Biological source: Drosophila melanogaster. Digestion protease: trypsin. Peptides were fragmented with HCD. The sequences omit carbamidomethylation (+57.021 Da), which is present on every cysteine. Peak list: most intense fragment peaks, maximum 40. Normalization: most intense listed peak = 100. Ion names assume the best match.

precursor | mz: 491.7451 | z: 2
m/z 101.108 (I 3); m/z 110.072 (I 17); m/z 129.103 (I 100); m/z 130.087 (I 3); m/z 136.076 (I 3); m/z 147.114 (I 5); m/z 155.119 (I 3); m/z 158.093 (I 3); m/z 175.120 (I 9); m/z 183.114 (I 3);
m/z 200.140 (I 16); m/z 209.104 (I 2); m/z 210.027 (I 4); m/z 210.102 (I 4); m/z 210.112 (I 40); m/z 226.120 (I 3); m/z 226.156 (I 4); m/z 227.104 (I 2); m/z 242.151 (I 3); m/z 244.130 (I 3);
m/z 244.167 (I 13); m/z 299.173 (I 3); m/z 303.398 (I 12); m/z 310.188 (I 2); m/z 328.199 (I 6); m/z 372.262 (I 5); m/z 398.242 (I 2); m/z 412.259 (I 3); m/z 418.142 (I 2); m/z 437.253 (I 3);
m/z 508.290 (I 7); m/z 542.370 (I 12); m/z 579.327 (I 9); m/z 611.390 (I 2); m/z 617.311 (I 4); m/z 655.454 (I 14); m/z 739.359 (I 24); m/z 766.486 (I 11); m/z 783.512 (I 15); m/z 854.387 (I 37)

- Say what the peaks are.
  y(1)+ 175.120, y(3)+ 437.253, y(4)+ 508.290, y(5)+ 579.327, y(6)+ 739.359, y(7)+ 854.387, b(2)+ 244.130, y(1)-NH3+ 158.093, b(2)-H2O+ 226.120, b(2)-NH3+ 227.104, a(1)+ 101.108, internal AAV 242.151, internal DCAA 418.142, imm. Y 136.076

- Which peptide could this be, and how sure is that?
  KDCAAVYR 0.99
Likely interfering peptide: AKQLGLKPK, 2+, precursor 491.83. Ions: y(1)+ 147.114, b(2)+ 200.140, y(2)+ 244.167, b(3)+ 328.199, y(3)+ 372.262, y(5)+ 542.370, b(6)+ 611.390, y(6)+ 655.454, y(7)+ 783.512